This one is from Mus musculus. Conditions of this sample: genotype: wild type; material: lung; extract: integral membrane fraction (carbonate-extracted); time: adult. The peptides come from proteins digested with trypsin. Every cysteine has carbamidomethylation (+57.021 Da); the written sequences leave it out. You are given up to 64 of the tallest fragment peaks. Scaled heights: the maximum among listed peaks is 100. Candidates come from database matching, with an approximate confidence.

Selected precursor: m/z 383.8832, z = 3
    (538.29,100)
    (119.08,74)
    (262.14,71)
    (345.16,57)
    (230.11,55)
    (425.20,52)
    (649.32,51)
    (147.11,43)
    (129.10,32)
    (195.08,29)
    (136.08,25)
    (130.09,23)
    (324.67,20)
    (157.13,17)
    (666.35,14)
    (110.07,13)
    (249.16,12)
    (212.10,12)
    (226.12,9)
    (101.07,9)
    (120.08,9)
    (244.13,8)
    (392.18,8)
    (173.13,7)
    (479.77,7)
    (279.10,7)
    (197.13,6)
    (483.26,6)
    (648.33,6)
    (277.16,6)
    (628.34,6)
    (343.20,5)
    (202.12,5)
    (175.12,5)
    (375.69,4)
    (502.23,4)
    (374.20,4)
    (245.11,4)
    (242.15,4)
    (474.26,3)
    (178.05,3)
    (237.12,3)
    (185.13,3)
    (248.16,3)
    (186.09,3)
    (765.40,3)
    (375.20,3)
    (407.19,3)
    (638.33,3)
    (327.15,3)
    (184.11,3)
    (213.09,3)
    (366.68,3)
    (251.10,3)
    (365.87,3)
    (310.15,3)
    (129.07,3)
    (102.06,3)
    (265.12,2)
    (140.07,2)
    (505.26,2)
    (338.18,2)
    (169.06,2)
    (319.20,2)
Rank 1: ALSLHTAHATK [probable, 90%]
Theoretical neutral mass: 1148.6302 Da; Precursor error: -2.1 ppm; Bonds covered: 6 of 10; Taxon: Mus musculus; Observed mass: 1148.628 Da
Marked peaks:
    (538.29,100) (none)
    (119.08,74) (none)
    (262.14,71) (none)
    (345.16,57) (none)
    (230.11,55) (none)
    (425.20,52) (none)
    (649.32,51) (none)
    (147.11,43) (y1+)
    (129.10,32) (y1-H2O+)
    (195.08,29) (none)
    (136.08,25) (none)
    (130.09,23) (y1-NH3+)
    (324.67,20) (none)
    (157.13,17) (a2+)
    (666.35,14) (none)
    (110.07,13) (Imm-H)
    (249.16,12) (none)
    (212.10,12) (none)
    (226.12,9) (none)
    (101.07,9) (none)
    (120.08,9) (none)
    (244.13,8) (none)
    (392.18,8) (none)
    (173.13,7) (none)
    (479.77,7) (none)
    (279.10,7) (none)
    (197.13,6) (none)
    (483.26,6) (y9++)
    (648.33,6) (none)
    (277.16,6) (none)
    (628.34,6) (y6+)
    (343.20,5) (none)
    (202.12,5) (none)
    (175.12,5) (none)
    (375.69,4) (none)
    (502.23,4) (none)
    (374.20,4) (y7-H2O++)
    (245.11,4) (none)
    (242.15,4) (none)
    (474.26,3) (y9-H2O++)
    (178.05,3) (none)
    (237.12,3) (none)
    (185.13,3) (b2+)
    (248.16,3) (y2+)
    (186.09,3) (none)
    (765.40,3) (y7+)
    (375.20,3) (none)
    (407.19,3) (none)
    (638.33,3) (none)
    (327.15,3) (none)
    (184.11,3) (none)
    (213.09,3) (none)
    (366.68,3) (none)
    (251.10,3) (none)
    (365.87,3) (none)
    (310.15,3) (none)
    (129.07,3) (none)
    (102.06,3) (none)
    (265.12,2) (none)
    (140.07,2) (none)
    (505.26,2) (none)
    (338.18,2) (none)
    (169.06,2) (none)
    (319.20,2) (y3+)